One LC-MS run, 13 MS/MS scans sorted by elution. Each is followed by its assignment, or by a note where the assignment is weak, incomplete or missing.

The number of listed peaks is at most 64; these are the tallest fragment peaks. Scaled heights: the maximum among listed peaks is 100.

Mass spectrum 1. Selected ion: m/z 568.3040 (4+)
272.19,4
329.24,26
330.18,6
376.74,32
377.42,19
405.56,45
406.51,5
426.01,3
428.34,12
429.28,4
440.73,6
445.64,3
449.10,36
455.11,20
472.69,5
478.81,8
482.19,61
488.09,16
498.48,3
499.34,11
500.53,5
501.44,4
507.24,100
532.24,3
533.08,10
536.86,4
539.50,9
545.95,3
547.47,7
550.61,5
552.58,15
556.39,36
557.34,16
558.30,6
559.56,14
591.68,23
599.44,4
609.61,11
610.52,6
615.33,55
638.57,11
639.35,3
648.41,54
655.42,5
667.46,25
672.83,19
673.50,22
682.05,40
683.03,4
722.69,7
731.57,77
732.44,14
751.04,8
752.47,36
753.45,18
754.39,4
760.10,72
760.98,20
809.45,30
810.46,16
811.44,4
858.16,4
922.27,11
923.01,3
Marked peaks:
m/z 272.19: y2
m/z 329.24: y3
m/z 405.56: y9^2
m/z 428.34: y4
m/z 429.28: y4+i
m/z 440.73: b6^2
m/z 455.11: b12^3 or y10^2
m/z 498.48: y11^2
m/z 499.34: y5
m/z 500.53: y5+i
m/z 507.24: b14^3
m/z 539.50: b15^3 or y6-NH3
m/z 556.39: y6
m/z 557.34: y6+i
m/z 591.68: b17^3
m/z 615.33: b18^3
m/z 638.57: b11^2
m/z 648.41: b19^3
m/z 655.42: y7
m/z 672.83: b12-H2O^2
m/z 682.05: b12^2
m/z 731.57: b13^2
m/z 751.04: b14-H2O^2
m/z 752.47: y8
m/z 753.45: y8+i
m/z 760.10: b14^2
m/z 809.45: y9
m/z 810.46: y9+i
m/z 922.27: b18^2
Peptide candidates:
1) [TMT6plex]-HGNRGEP[Oxidation]GPAGSVGPVGAVGPR: 0.70
2) something else: 0.30

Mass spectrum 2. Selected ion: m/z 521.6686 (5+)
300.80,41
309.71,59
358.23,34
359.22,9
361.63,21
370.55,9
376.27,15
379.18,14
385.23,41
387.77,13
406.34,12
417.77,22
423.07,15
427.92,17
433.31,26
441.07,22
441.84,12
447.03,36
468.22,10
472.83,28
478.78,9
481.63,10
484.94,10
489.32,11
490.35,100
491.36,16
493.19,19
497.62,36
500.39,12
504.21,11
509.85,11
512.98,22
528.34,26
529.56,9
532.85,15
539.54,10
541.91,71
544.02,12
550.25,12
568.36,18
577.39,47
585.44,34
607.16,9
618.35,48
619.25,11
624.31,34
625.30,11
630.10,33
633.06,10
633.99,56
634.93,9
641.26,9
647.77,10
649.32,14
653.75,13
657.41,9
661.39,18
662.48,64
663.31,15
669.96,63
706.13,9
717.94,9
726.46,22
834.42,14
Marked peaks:
m/z 309.71: y4^2
m/z 358.23: b2
m/z 359.22: b2+i
m/z 376.27: y1
m/z 433.31: y2
m/z 490.35: y3
m/z 491.36: y3+i
m/z 528.34: b4
m/z 585.44: y10^2
m/z 618.35: y4
m/z 619.25: y4+i
m/z 633.99: y11^2
m/z 641.26: b12^2
m/z 662.48: y12^2
m/z 669.96: b13^2
m/z 726.46: y13^2
Peptide candidates:
1) [TMT6plex]-GAP[Oxidation]GPDGNNGAQGPP[Oxidation]GPQGVQGGK[TMT6plex]: 0.70
2) something else: 0.30

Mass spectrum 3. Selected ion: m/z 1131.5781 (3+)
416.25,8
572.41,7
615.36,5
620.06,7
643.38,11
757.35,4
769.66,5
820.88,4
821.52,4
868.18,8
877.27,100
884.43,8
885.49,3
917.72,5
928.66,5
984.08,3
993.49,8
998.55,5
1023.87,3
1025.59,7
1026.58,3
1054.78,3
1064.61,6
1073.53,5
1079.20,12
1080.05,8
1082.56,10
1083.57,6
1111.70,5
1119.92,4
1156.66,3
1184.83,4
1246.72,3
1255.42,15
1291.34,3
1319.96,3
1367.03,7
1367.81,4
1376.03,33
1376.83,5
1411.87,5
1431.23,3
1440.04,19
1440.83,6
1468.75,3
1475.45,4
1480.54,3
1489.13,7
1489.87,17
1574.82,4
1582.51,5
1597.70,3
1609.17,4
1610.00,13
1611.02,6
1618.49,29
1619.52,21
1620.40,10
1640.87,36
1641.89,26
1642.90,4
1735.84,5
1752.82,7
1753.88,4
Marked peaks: none made
Peptide candidates: unidentified

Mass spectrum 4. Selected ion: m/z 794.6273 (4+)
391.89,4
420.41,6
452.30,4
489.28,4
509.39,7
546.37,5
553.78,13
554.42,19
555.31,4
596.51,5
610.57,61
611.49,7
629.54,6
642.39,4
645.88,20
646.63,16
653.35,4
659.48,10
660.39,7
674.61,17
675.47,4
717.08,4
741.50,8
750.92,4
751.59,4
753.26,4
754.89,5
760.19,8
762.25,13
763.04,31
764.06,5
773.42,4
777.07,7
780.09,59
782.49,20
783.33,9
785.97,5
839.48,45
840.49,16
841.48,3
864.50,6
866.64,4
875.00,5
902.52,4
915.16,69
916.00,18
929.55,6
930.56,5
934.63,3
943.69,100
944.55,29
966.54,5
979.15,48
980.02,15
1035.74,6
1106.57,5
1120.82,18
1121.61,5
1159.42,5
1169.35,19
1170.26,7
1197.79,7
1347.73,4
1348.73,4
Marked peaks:
m/z 489.28: y5
m/z 553.78: b10^2
m/z 554.42: b4
m/z 555.31: b4+i
m/z 610.57: y19^3 or b11^2
m/z 645.88: b12^2
m/z 674.61: b13^2
m/z 780.09: y25^3
m/z 782.49: b6
m/z 783.33: b6+i
m/z 839.48: b7
m/z 840.49: b7+i
m/z 866.64: y18^2
m/z 915.16: y19^2
m/z 929.55: y10-NH3
m/z 943.69: y20^2
m/z 979.15: y21^2
m/z 1035.74: y22^2
m/z 1106.57: b10
m/z 1120.82: y24^2
m/z 1169.35: y25^2
m/z 1197.79: y26^2
m/z 1347.73: b13
m/z 1348.73: b13+i
Peptide candidates:
1) [TMT6plex]-GPP[Oxidation]GPMGPP[Oxidation]GLAGPP[Oxidation]GESGREGSP[Oxidation]GAEGSP[Oxidation]GR: 0.35
2) something else: 0.65

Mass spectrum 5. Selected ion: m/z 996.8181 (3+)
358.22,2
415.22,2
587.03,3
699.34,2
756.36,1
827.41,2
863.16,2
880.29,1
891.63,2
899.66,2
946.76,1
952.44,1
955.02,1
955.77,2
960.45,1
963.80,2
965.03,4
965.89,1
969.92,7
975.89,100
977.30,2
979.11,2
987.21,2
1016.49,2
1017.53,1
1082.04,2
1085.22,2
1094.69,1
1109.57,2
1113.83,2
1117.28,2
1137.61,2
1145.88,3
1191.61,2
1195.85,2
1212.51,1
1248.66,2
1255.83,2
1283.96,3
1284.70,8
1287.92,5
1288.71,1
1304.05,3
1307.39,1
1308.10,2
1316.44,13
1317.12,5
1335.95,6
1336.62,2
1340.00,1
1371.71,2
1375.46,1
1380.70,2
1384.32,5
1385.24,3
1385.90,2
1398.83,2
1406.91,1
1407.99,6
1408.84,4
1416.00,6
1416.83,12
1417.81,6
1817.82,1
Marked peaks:
m/z 587.03: b10^2
m/z 1016.49: b9
m/z 1017.53: b9+i
m/z 1117.28: b22^2
m/z 1145.88: b23^2
m/z 1287.92: y28^2
m/z 1316.44: y29^2
m/z 1335.95: b27^2
m/z 1407.99: b29^2
Peptide candidates:
1) [TMT6plex]-QGPSGSSGERGPP[Oxidation]GPM[Oxidation]GPPGLAGPPGESGR: 0.20
2) [TMT6plex]-QGPSGSSGERGP[Oxidation]P[Oxidation]GPMGPPGLAGPPGESGR: 0.05
3) [TMT6plex]-QGPSGSSGERGPP[Oxidation]GP[Oxidation]MGPPGLAGPPGESGR: 0.05
4) something else: 0.70

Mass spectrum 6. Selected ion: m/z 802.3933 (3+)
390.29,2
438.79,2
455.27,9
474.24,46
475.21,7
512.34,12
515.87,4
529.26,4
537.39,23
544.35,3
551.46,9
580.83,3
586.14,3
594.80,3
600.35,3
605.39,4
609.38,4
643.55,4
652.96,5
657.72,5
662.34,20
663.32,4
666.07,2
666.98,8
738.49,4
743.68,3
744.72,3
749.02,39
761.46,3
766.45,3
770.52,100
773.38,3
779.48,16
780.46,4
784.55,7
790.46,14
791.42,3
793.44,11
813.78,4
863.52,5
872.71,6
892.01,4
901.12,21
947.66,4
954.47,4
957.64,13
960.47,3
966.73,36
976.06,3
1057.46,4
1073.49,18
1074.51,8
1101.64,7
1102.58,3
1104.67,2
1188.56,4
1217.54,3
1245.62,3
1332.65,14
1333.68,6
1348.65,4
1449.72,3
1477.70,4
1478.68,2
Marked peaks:
m/z 455.27: b3
m/z 474.24: y4
m/z 475.21: y4+i
m/z 512.34: b4
m/z 537.39: y10^2
m/z 551.46: b11^2
m/z 580.83: y11^2
m/z 605.39: y5
m/z 652.96: y13^2
m/z 662.34: y6
m/z 663.32: y6+i
m/z 666.98: b14^2
m/z 761.46: b7-H2O
m/z 773.38: y7-NH3
m/z 779.48: b7
m/z 780.46: b7+i
m/z 790.46: y7
m/z 791.42: y7+i
m/z 863.52: b18-H2O^2
m/z 892.01: b19-H2O^2
m/z 901.12: b19^2
m/z 947.66: y20^2
m/z 957.64: b20-H2O^2
m/z 960.47: y9
m/z 966.73: b20^2
m/z 976.06: y21^2
m/z 1073.49: y10
m/z 1074.51: y10+i
m/z 1101.64: b11
m/z 1102.58: b11+i
m/z 1188.56: b12
m/z 1217.54: y12
m/z 1245.62: b13
m/z 1332.65: b14
m/z 1333.68: b14+i
Peptide candidates:
1) [TMT6plex]-GPAGPP[Oxidation]GPPGASGSP[Oxidation]GLQGMP[Oxidation]GER: 0.70
2) something else: 0.30

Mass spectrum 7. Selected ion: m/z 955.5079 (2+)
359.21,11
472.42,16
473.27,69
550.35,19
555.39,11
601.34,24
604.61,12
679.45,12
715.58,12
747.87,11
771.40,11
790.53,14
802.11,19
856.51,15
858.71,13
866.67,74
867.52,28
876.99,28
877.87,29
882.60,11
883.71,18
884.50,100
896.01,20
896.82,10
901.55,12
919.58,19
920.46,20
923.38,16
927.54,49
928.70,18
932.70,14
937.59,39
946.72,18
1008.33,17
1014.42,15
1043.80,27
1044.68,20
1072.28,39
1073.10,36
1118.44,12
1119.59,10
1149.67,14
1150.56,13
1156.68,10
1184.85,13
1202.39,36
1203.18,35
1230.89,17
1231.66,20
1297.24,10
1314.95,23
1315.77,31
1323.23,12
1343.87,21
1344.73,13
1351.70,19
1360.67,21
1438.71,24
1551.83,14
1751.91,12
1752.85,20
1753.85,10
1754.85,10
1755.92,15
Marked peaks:
m/z 359.21: b1
m/z 472.42: b2
m/z 550.35: y3
m/z 679.45: y4
m/z 920.46: y6
m/z 946.72: precursor-H2O^2
m/z 1118.44: b8
m/z 1119.59: b8+i
m/z 1231.66: b9
m/z 1351.70: y10
m/z 1360.67: b10
m/z 1438.71: y11
m/z 1551.83: y12
Peptide candidates:
1) [TMT6plex]-EISSNTEQLQ[Deamidated]SSK[TMT6plex]: 0.80
2) something else: 0.20

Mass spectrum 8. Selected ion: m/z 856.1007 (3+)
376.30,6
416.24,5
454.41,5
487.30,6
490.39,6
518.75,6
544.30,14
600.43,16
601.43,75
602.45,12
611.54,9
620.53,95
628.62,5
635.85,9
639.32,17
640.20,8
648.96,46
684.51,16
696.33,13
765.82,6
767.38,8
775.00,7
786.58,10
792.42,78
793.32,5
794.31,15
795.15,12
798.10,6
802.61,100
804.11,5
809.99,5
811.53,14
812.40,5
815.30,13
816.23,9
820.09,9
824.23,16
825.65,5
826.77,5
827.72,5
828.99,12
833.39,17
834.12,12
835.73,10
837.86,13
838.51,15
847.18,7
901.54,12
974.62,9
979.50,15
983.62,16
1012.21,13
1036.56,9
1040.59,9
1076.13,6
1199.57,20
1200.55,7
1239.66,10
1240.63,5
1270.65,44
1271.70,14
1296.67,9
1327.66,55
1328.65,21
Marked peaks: none made
Peptide candidates: none found

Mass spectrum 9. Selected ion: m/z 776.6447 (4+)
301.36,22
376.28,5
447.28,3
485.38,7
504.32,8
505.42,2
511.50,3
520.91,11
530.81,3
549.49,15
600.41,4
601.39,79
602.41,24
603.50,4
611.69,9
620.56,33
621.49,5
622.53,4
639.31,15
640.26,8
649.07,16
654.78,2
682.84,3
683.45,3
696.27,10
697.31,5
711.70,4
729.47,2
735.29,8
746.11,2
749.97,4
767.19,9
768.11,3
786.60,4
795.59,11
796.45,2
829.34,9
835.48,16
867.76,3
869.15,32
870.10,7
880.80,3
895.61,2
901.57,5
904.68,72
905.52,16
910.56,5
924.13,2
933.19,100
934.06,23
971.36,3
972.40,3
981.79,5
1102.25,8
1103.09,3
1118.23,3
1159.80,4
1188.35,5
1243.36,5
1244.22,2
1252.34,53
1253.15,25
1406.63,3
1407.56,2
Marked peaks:
m/z 301.36: y4^2
m/z 376.28: y1
m/z 447.28: y2
m/z 485.38: b8^2
m/z 504.32: y3
m/z 505.42: y3+i
m/z 520.91: b9^2
m/z 549.49: b10^2
m/z 601.39: y4
m/z 602.41: y4+i
m/z 620.56: y11^2
m/z 649.07: y12^2
m/z 682.84: b13^2
m/z 729.47: y5
m/z 767.19: b15^2
m/z 795.59: b16^2
m/z 869.15: b17^2
m/z 901.57: y7
m/z 904.68: b18^2
m/z 933.19: b19^2
m/z 1102.25: b23^2
m/z 1159.80: b24^2
m/z 1188.35: b25^2
m/z 1252.34: b26^2
Peptide candidates:
1) [TMT6plex]-GAPGDRGEAGPP[Oxidation]GPAGFAGPP[Oxidation]GADGQPGAK[TMT6plex]: 0.65
2) something else: 0.35

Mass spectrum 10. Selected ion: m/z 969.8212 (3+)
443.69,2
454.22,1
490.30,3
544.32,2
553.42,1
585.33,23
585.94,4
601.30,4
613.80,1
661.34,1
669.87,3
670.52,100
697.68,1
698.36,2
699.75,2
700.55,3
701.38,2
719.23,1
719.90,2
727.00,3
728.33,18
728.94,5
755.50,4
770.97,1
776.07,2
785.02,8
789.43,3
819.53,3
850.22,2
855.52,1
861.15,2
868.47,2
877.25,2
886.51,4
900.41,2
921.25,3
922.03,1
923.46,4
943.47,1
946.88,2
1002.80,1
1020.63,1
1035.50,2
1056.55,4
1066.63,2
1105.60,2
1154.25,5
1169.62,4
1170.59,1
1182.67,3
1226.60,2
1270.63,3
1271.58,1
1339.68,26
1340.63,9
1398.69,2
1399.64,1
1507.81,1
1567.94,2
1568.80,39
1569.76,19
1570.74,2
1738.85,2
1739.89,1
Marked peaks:
m/z 490.30: y3
m/z 544.32: b3
m/z 585.33: y10^2
m/z 601.30: b4
m/z 670.52: y12^2
m/z 727.00: y13^2
m/z 728.33: b13^2
m/z 755.50: y14^2
m/z 776.07: b14-H2O^2
m/z 785.02: b14^2
m/z 789.43: y6
m/z 819.53: y15^2
m/z 861.15: b16-H2O^2
m/z 886.51: y7
m/z 1056.55: y9
m/z 1066.63: b9
m/z 1154.25: y22^2
m/z 1169.62: y10
m/z 1170.59: y10+i
m/z 1182.67: y23^2
m/z 1270.63: b11
m/z 1271.58: b11+i
m/z 1339.68: y12
m/z 1340.63: y12+i
m/z 1398.69: b12
m/z 1399.64: b12+i
m/z 1568.80: b14
m/z 1569.76: b14+i
m/z 1738.85: b16
m/z 1739.89: b16+i
Peptide candidates:
1) [TMT6plex]-GEQGPP[Oxidation]GPTGFQGLP[Oxidation]GP[Oxidation]P[Oxidation]GPP[Oxidation]GEGGK[TMT6plex]: 0.70
2) something else: 0.30

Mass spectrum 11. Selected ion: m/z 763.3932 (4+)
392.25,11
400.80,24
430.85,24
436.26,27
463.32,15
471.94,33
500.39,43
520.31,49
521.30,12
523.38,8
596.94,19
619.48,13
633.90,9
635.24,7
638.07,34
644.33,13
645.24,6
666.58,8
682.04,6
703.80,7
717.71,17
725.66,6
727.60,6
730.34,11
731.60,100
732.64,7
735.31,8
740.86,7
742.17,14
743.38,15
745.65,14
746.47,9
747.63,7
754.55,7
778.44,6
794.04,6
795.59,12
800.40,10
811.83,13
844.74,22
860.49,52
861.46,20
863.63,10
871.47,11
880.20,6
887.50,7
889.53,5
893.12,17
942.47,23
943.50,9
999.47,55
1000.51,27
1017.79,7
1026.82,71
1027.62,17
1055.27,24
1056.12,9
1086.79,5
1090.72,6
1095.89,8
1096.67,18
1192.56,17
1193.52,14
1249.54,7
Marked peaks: none made
Peptide candidates: no confident match

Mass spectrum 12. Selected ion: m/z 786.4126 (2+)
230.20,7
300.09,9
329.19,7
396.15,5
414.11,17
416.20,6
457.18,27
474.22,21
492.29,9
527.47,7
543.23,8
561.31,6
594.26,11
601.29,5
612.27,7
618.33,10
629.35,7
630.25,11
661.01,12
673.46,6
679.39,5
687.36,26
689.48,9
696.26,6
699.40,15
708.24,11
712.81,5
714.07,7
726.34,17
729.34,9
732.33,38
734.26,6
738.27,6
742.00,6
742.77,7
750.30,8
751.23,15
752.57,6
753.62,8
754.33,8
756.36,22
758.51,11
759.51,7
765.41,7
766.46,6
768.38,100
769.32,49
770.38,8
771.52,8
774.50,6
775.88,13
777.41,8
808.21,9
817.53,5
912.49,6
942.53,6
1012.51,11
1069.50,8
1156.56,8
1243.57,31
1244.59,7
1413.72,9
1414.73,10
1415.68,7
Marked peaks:
m/z 416.20: b2
m/z 612.27: y6-H2O
m/z 629.35: a5
m/z 630.25: y6
m/z 696.26: b6-H2O
m/z 777.41: precursor-H2O^2
m/z 942.53: b8
m/z 1012.51: y10
m/z 1069.50: y11
m/z 1156.56: y12
m/z 1243.57: y13
m/z 1244.59: y13+i
Peptide candidates:
1) [TMT6plex]-VSSGPGPMGLMGPR: 0.80
2) something else: 0.20

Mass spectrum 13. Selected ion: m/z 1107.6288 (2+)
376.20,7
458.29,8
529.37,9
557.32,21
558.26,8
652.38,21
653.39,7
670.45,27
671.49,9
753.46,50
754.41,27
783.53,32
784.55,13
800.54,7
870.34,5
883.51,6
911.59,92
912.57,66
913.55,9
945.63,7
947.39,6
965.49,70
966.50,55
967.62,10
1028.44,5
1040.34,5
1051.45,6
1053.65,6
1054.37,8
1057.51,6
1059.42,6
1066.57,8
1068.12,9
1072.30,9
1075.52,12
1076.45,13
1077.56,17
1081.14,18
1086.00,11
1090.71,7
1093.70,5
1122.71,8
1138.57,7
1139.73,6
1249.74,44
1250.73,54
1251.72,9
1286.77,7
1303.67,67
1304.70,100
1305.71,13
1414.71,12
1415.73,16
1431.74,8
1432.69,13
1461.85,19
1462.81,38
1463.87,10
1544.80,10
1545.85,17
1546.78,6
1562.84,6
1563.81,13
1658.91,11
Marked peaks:
m/z 376.20: y1
m/z 458.29: b2
m/z 529.37: a3
m/z 557.32: b3
m/z 558.26: b3+i
m/z 652.38: y3 or b4-H2O
m/z 670.45: b4
m/z 671.49: b4+i
m/z 753.46: y4
m/z 754.41: y4+i
m/z 783.53: b5
m/z 784.55: b5+i
m/z 883.51: a6
m/z 911.59: b6
m/z 912.57: b6+i
m/z 947.39: y6-H2O
m/z 965.49: y6
m/z 966.50: y6+i
m/z 1075.52: y7-H2O
m/z 1249.74: b9
m/z 1286.77: y9-NH3
m/z 1303.67: y9
m/z 1414.71: y10-NH3
m/z 1431.74: y10
m/z 1461.85: b11
m/z 1544.80: y11
m/z 1545.85: b12-NH3
m/z 1546.78: b12-NH3+i
m/z 1562.84: b12
m/z 1658.91: b13-NH3
Peptide candidates:
1) [TMT6plex]-NNVILQPLQPDTP[Oxidation]YK[TMT6plex]: 0.75
2) something else: 0.25

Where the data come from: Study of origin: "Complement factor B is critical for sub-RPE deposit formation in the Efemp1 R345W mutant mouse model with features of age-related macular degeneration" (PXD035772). Species: Mus musculus. The digestion used trypsin. Spectra were recorded on Orbitrap Fusion Lumos using CID fragmentation. Fragment m/z values are accurate only to about 0.5.